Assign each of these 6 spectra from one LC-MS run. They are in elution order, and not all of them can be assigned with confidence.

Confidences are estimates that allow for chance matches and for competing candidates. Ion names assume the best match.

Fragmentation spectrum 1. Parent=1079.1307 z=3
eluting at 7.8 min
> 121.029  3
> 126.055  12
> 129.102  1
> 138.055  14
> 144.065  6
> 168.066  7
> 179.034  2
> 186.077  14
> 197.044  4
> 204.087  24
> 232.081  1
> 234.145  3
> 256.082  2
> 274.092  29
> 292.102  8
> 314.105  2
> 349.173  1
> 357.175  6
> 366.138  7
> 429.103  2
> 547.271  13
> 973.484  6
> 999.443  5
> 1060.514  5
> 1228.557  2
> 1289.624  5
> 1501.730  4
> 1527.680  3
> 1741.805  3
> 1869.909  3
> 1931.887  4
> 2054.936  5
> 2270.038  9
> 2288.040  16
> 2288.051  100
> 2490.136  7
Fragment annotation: 129.102 -> y_1-H2O | 138.055 -> HexNAc fragment oxonium | 144.065 -> HexNAc fragment oxonium | 168.066 -> HexNAc-2H2O oxonium | 186.077 -> HexNAc-H2O oxonium | 204.087 -> HexNAc oxonium | 234.145 -> y_2 | 274.092 -> NeuAc-H2O oxonium | 292.102 -> NeuAc oxonium | 349.173 -> y_3 | 366.138 -> HexHexNAc oxonium | 547.271 -> y_5 | 973.484 -> y_9 | 999.443 -> b_9 | 1060.514 -> y_10 | 1228.557 -> b_11 | 1289.624 -> y_12 | 1527.680 -> b_14 | 1741.805 -> b_16 | 1869.909 -> y_17 | 2054.936 -> b_19 | 2288.051 -> Y0
Candidate: SSDESKEHVTQSPDTLPTDSK with O-linked sugar of composition HexNAc1Hex1NeuAc2 (+947.323 Da); the site is not settled [0.90]
Neutral mass: 3234.370 Da

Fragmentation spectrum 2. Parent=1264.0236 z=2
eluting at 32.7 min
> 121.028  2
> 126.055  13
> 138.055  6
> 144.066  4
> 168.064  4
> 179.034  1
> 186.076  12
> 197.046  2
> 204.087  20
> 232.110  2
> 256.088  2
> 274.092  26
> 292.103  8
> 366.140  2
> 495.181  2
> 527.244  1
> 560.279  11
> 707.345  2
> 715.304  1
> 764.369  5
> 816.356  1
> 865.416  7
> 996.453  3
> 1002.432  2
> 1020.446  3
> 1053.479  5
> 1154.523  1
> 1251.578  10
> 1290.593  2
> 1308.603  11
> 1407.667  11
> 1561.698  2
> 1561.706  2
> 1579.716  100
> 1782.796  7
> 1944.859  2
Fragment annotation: none made
Candidate: unidentified
Neutral mass: 2526.033 Da

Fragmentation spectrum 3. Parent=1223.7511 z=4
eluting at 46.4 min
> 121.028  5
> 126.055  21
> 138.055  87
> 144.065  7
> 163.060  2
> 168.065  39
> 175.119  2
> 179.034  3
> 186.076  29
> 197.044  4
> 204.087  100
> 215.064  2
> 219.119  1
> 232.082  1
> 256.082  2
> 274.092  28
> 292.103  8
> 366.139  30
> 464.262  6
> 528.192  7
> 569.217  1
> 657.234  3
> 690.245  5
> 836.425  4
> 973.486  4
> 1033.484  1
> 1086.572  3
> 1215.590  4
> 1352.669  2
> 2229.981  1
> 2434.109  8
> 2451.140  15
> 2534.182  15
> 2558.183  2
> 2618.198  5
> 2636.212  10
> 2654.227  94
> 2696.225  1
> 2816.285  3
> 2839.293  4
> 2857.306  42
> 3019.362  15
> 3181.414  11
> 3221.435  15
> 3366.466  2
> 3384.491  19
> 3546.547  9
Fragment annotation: 138.055 -> HexNAc fragment oxonium | 144.065 -> HexNAc fragment oxonium | 168.065 -> HexNAc-2H2O oxonium | 175.119 -> y_1 | 186.076 -> HexNAc-H2O oxonium | 204.087 -> HexNAc oxonium | 274.092 -> NeuAc-H2O oxonium | 292.103 -> NeuAc oxonium | 366.139 -> HexHexNAc oxonium | 464.262 -> y_4 | 528.192 -> Hex2HexNAc oxonium | 657.234 -> HexHexNAcNeuAc oxonium | 836.425 -> y_8 | 973.486 -> y_9 | 1086.572 -> y_10 | 1352.669 -> y_12 | 2451.140 -> Y0 | 2654.227 -> Y1 | 2857.306 -> Y2 | 3019.362 -> Y3 | 3181.414 -> Y4
Candidate: GSSEFTN(HexNAc5Hex7NeuAc1)QTFHELHGSIDAAFR [0.90]
Backbone bonds with an ion: 6 of 21
Neutral mass: 4890.975 Da

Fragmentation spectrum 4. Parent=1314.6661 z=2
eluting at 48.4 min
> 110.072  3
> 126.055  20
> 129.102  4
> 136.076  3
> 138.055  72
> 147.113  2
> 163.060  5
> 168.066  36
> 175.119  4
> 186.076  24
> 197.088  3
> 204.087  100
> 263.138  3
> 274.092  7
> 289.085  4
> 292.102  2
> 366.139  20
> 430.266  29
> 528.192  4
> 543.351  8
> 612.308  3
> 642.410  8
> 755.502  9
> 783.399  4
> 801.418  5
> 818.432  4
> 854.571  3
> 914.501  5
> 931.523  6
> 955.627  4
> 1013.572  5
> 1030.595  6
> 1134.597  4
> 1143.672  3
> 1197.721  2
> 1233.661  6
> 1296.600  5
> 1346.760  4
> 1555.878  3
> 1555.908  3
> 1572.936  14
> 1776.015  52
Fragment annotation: 129.102 -> y_1-H2O | 136.076 -> imm(Y) | 138.055 -> HexNAc fragment oxonium | 147.113 -> y_1 | 168.066 -> HexNAc-2H2O oxonium | 186.076 -> HexNAc-H2O oxonium | 204.087 -> HexNAc oxonium | 263.138 -> b_2 | 366.139 -> HexHexNAc oxonium | 430.266 -> y_4 | 528.192 -> Hex2HexNAc oxonium | 543.351 -> y_5 | 642.410 -> y_6 | 755.502 -> y_7 | 801.418 -> b_7-NH3 | 818.432 -> b_7 | 854.571 -> y_8 | 914.501 -> b_8-NH3 | 931.523 -> b_8 | 955.627 -> y_9 | 1013.572 -> b_9-NH3 | 1030.595 -> b_9 | 1143.672 -> b_10 | 1197.721 -> y_11 | 1572.936 -> Y0 | 1776.015 -> Y1
Candidate: VYINQTVIVIPVSK plus an N-glycan near 1054 Da; its composition is open, taking the precursor as the M+1 isotope peak [0.90]
Neutral mass: 2627.318 Da

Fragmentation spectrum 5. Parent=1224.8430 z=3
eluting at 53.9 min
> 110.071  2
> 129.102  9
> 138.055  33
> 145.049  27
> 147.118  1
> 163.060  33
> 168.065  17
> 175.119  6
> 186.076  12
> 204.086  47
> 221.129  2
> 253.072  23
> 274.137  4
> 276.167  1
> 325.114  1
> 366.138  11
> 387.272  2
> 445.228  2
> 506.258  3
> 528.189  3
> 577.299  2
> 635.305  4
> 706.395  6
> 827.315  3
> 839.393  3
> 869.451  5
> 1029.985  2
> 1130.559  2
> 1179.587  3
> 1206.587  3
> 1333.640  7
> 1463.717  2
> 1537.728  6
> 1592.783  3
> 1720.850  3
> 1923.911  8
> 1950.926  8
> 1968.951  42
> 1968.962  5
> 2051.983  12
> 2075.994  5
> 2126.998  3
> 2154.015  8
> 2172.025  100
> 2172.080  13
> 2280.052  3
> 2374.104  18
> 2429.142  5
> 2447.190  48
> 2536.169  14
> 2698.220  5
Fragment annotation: 138.055 -> HexNAc fragment oxonium | 168.065 -> HexNAc-2H2O oxonium | 175.119 -> y_1 | 186.076 -> HexNAc-H2O oxonium | 204.086 -> HexNAc oxonium | 221.129 -> a_2 | 366.138 -> HexHexNAc oxonium | 387.272 -> y_3 | 506.258 -> b_4 | 528.189 -> Hex2HexNAc oxonium | 635.305 -> b_5 | 706.395 -> y_6 | 839.393 -> b_7 | 869.451 -> y_7 | 1130.559 -> y_9 | 1463.717 -> y_12 | 1720.850 -> y_14 | 1968.951 -> Y0 | 2172.025 -> Y1
Candidate: TFKEEGFFN(HexNAc2Hex8)YSTMLVR isolated at M+1 [0.90]
Backbone bonds with an ion: 8 of 15
Neutral mass: 3671.507 Da (M+1 peak)

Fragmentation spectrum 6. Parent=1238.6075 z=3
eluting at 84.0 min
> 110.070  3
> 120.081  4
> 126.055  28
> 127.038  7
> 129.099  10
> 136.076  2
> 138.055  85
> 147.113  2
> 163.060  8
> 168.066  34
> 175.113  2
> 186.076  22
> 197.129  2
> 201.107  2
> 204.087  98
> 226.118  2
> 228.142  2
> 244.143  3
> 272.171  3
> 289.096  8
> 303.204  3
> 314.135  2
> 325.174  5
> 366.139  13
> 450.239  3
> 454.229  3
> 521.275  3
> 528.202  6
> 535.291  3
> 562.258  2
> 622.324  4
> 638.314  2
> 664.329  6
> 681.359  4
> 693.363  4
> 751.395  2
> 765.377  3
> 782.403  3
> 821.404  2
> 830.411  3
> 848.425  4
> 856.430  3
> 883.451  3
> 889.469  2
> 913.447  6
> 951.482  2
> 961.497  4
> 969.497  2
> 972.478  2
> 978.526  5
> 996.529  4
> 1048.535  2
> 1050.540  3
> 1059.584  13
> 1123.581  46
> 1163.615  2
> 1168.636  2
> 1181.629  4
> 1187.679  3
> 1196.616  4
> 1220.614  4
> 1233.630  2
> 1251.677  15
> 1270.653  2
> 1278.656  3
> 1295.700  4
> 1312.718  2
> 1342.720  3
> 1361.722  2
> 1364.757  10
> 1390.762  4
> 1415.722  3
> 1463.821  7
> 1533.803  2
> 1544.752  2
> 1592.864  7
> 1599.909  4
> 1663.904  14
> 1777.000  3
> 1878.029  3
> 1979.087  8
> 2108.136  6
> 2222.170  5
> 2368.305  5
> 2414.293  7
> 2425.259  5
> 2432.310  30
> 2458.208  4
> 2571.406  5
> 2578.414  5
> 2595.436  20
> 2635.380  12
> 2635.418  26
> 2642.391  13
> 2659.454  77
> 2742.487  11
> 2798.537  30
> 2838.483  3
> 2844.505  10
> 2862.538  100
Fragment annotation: 136.076 -> imm(Y) | 138.055 -> HexNAc fragment oxonium | 147.113 -> y_1 | 168.066 -> HexNAc-2H2O oxonium | 186.076 -> HexNAc-H2O oxonium | 204.087 -> HexNAc oxonium | 303.204 -> y_3 | 366.139 -> HexHexNAc oxonium | 450.239 -> y_4 | 454.229 -> internal PLNE | 521.275 -> y_5 | 535.291 -> b_6-NH3 | 622.324 -> y_6 | 664.329 -> b_7-NH3 | 681.359 -> b_7 | 693.363 -> y_7 | 765.377 -> b_8-NH3 | 782.403 -> b_8 | 856.430 -> y_8 | 883.451 -> b_9 | 913.447 -> y_9 | 978.526 -> b_10-H2O | 996.529 -> b_10 | 1050.540 -> b_11-NH3 | 1059.584 -> y_11-CH4SO | 1123.581 -> y_11 | 1187.679 -> y_12-CH4SO | 1196.616 -> b_12 | 1251.677 -> y_12 | 1278.656 -> b_13-NH3 | 1295.700 -> b_13 | 1364.757 -> y_13 | 1390.762 -> b_14-H2O | 1463.821 -> y_14 | 1592.864 -> y_15 | 1599.909 -> y_16-CH4SO | 1663.904 -> y_16 | 1777.000 -> y_17 | 1878.029 -> y_18 | 1979.087 -> y_19 | 2108.136 -> y_20 | 2222.170 -> y_21 | 2368.305 -> y_23-CH4SO | 2414.293 -> y_23-H2O | 2432.310 -> y_23 | 2659.454 -> Y0 | 2862.538 -> Y1
Candidate: GGLPLN(HexNAc2Hex4)ETTIAEVLKPLGYATAM(ox)VGK [0.90]
Backbone bonds with an ion: 20 of 25
Neutral mass: 3712.801 Da

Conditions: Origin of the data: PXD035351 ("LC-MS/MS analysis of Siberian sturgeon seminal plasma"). Derived from Acipenser baerii. Seminal plasma by double centrifugation, 3 kDa concentration; TCEP reduction, MMTS alkylation, trypsin digestion, HLB desalting; Evosep One with C18 column, Orbitrap Exploris 480 DDA HCD, four MS1 ranges (350-600, 600-800, 800-1400, 350-1400 m/z). Conditions of this sample: material: seminal plasma; treatment: LH-RH injection. Proteolysis was carried out with trypsin. The experiment used Orbitrap Exploris 480 as its mass spectrometer.